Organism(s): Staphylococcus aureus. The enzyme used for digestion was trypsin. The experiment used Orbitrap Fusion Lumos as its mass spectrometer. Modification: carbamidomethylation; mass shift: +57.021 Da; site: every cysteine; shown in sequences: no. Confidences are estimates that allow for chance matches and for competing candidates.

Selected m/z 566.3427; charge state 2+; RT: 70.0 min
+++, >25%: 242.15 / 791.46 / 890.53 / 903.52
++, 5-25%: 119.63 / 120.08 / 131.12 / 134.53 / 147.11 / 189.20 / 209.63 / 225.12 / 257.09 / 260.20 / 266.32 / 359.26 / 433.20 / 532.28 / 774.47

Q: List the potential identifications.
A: IQVFEGVVIK 99%

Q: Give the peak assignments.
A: F immonium at 120.08 | y1+ at 147.11 | b2-NH3+ at 225.12 | b2+ at 242.15 | y2+ at 260.20 | y3+ at 359.26 | internal VFEG at 433.20 | y7+ at 791.46 | y8+ at 890.53

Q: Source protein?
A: Large ribosomal subunit protein bL19 (rplS, A0A0D1I5G9), residues 42 to 51.

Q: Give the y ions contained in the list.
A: y1, y2, y3, y7 and y8.